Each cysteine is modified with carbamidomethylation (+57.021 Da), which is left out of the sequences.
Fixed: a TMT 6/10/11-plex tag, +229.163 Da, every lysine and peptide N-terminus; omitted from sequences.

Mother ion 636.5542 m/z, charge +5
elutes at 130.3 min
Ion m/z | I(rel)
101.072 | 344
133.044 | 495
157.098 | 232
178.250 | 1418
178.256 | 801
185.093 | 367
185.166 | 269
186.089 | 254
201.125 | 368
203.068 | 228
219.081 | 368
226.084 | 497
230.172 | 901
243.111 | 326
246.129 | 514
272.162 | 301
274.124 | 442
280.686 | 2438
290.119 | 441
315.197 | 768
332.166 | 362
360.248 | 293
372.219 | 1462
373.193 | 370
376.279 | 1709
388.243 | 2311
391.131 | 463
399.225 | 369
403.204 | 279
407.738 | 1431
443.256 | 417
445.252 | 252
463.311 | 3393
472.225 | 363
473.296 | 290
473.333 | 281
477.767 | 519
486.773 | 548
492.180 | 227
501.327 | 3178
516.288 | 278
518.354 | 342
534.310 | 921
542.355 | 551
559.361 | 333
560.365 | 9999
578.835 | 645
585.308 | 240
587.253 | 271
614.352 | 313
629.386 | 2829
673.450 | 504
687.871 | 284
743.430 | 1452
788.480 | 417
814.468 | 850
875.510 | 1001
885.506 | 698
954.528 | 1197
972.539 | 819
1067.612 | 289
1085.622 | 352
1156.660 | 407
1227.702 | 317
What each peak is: 376.279 (y1) | 463.311 (y2) | 560.365 (y3) | 280.686 (y3^2) | 673.450 (y4) | 788.480 (y5) | 875.510 (y6) | 388.243 (b2) | 501.327 (b3) | 629.386 (b4) | 743.430 (b5) | 814.468 (b6) | 885.506 (b7) | 972.539 (b8) | 1085.622 (b9) | 1156.660 (b10) | 1227.702 (b11) | 542.355 (y3-H2O) | 954.528 (b8-H2O) | 1067.612 (b9-H2O) | 360.248 (a2) | 473.333 (a3) | 157.098 (PS-CO internal) | 185.093 (PS internal) | 186.089 (NA internal) | 201.125 (SI internal) | 203.068 (SD internal) | 219.081 (AM(+15.99) internal) | 243.111 (QN internal) | 246.129 (CL-CO internal) | 272.162 (ASI internal) | 274.124 (CL internal) | 290.119 (AAM(+15.99) internal) | 332.166 (AM(+15.99)L internal) | 373.193 (CLV internal) | 391.131 (TEC internal) | 403.204 (IAAM(+15.99) internal) | 445.252 (AM(+15.99)LL internal) | 492.180 (TTEC internal) | 101.072 (Imm-Q) | 133.044 (Imm-C(cam)) | 230.172 (tag ion)
Best hit: SALQNAASIAAM(+15.99)LLTTECLVSDIPSK
Confidence in the match: very strong
Other candidates: none
Mods: oxidation on M12 | Formula: C131[13C]8H238N32[15N]2O45S2 | Calculated monoisotopic mass: 3177.7031 Da | Precursor mass error: +9.9 ppm | Cleavages seen: 16 of 25 | From protein: Chaperonin GroEL (groEL, B8FNT7) | Residues: 499-524 | Protein's organism: Desulfitobacterium hafniense | Precursor neutral mass: 3177.735 Da | Order taken from the database: S1-A2, M12-V20

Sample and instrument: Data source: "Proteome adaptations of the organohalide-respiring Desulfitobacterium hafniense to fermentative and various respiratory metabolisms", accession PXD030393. The sample derives from Desulfitobacterium hafniense DCB-2. Sample conditions: strain: DCB-2; material: cells; extract: OFF-Gel peptide fraction; fraction: 02. Proteolysis was carried out with trypsin. Fragmentation by HCD; spectra measured on Orbitrap Fusion Lumos.